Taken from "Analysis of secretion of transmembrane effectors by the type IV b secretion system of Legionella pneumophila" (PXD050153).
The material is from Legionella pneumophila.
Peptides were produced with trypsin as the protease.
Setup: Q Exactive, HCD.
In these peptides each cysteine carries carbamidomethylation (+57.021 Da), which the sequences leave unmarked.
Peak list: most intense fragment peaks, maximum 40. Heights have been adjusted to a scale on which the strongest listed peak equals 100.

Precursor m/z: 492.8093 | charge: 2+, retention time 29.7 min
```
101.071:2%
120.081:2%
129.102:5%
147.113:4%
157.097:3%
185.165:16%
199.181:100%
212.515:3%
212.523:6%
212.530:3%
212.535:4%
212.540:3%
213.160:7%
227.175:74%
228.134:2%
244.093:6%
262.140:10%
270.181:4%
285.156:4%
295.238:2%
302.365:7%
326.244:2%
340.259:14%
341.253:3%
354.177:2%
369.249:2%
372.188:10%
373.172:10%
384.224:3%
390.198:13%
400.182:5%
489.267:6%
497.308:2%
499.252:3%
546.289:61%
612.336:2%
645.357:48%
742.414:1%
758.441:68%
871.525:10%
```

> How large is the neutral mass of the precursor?
From (m/z − 1.00728) × 2 we get 983.604 Da.

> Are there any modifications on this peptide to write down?
Modifications to report: none.

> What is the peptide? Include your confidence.
LLLVGVQDK
Match confidence: 0.99

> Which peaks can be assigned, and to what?
101.071 imm. Q, 129.102 y1-H2O, 147.113 y1, 157.097 internal VG, 185.165 internal LV-CO, 199.181 a2, 213.160 internal LV, 227.175 b2, 228.134 internal VQ, 244.093 internal QD, 262.140 y2, 270.181 internal LVG, 285.156 internal GVQ, 326.244 internal LLV, 340.259 b3, 369.249 internal LVGV, 372.188 y3-H2O, 373.172 y3-NH3, 384.224 internal VGVQ, 390.198 y3, 400.182 internal GVQD, 489.267 y4, 546.289 y5, 645.357 y6, 758.441 y7, 871.525 y8